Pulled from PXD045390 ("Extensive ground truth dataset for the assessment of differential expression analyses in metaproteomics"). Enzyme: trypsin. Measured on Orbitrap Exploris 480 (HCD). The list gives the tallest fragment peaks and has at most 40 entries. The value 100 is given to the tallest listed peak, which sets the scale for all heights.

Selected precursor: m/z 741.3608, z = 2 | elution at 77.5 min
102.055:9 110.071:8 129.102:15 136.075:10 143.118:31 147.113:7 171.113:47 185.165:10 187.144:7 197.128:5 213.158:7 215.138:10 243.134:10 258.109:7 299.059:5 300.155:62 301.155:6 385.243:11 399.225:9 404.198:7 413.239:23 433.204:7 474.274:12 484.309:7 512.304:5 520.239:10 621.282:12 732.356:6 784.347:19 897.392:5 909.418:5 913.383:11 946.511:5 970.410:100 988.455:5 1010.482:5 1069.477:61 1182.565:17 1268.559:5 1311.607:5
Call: GLEIVGEYTSGNDK - very strong, 99%
Formula: C63H100N16O25; Monoisotopic mass: 1480.7046 Da; Bonds covered: 10 of 13; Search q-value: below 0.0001; Observed mass: 1480.707 Da; Stretches of unproven order: G1-L2, G11-D13
Peak assignments: {"E immonium": 102.06, "y1-H2O": 129.10, "Y immonium": 136.08, "a2": 143.12, "y1": 147.11, "b2": 171.11, "internal IV-CO": 185.17, "internal IV": 213.16, "internal LE-CO": 215.14, "internal LE": 243.13, "b3": 300.16, "a4": 385.24, "internal EIVG": 399.23, "b4": 413.24, "y4": 433.20, "a5": 484.31, "b5": 512.30, "y5": 520.24, "y6": 621.28, "precursor-H2O++": 732.36, "y7": 784.35, "y8": 913.38, "y9": 970.41, "y10": 1069.48, "y11": 1182.57, "y12": 1311.61}